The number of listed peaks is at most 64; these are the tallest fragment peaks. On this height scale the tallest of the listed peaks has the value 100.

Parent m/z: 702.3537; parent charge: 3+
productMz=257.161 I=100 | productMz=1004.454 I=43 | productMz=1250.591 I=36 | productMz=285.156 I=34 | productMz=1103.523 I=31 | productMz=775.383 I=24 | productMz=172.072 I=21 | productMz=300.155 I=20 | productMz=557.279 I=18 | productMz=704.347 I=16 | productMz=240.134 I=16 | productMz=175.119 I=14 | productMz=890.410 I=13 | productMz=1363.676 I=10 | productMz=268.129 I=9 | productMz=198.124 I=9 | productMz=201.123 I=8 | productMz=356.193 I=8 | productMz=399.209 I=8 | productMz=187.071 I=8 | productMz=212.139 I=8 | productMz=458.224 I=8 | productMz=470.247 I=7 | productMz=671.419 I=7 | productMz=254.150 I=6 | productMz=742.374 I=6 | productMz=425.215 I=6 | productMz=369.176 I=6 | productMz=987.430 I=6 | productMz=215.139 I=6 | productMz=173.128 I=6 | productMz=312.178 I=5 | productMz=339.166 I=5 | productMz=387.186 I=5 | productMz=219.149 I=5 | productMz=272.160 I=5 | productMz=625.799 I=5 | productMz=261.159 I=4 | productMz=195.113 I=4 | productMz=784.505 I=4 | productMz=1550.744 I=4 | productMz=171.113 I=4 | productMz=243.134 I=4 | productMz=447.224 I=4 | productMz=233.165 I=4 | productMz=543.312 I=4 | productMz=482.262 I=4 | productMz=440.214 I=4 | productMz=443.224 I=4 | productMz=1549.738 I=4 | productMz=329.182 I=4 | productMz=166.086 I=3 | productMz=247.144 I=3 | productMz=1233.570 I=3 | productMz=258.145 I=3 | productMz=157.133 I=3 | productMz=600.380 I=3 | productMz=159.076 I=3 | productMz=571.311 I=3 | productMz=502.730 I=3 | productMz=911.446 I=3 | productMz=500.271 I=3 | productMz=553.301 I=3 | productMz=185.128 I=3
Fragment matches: 175.119 = y1 +R, 312.178 = y2 +H, 399.209 = y3 +S, 470.247 = y4 +A, 557.279 = y5 +S, 704.347 = y6 +F, 775.383 = y7 +A, 890.410 = y8 +D, 1004.454 = y9 +N, 502.730 = y9^2, 1103.523 = y10 +V, 1250.591 = y11 +F, 625.799 = y11^2, 1363.676 = y12 +I, 1549.738 = y14 +GE, 172.072 = b1 +(cam)-N, 285.156 = b2 +I, 356.193 = b3 +A, 443.224 = b4 +S, 742.374 = b7 +LGE, 987.430 = y9-NH3, 1233.570 = y11-NH3, 268.129 = b2-NH3, 339.166 = b3-NH3, 425.215 = b4-H2O, 257.161 = a2, 157.133 = internal IA-CO, 159.076 = internal AS, 171.113 = internal LG, 173.128 = internal SL-CO, 185.128 = internal IA, 187.071 = internal GE, 201.123 = internal SL, 215.139 = internal EI-CO, 219.149 = internal FV-CO, 233.165 = internal IF-CO, 240.134 = internal SLG-H2O, 243.134 = internal EI, 247.144 = internal FV, 254.150 = internal IAS-H2O, 258.145 = internal SLG, 261.159 = internal IF, 272.160 = internal IAS, 300.155 = internal LGE, 329.182 = internal ASLG, 387.186 = internal SLGE, 447.224 = internal GEIF, 1550.744 = y14+i
Leading candidate: (cam)-NIASLGEIFVNDAFSASHR
Certainty: fairly high
Competing matches: nothing close
Modifications: carbamidomethylation on the N-terminus | Elemental formula: C92H141N27O30 | Monoisotopic mass: 2104.0338 Da | Mass error: +2.6 ppm | Intensity explained: 88% | Protein: Phosphoglycerate kinase (pgk, B5Y8I0) | Location: 134-152 | Taxon: Coprothermobacter proteolyticus

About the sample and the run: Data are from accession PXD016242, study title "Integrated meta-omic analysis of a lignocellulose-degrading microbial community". Digestion: trypsin. MS2 spectra: HCD, acquired on Q Exactive.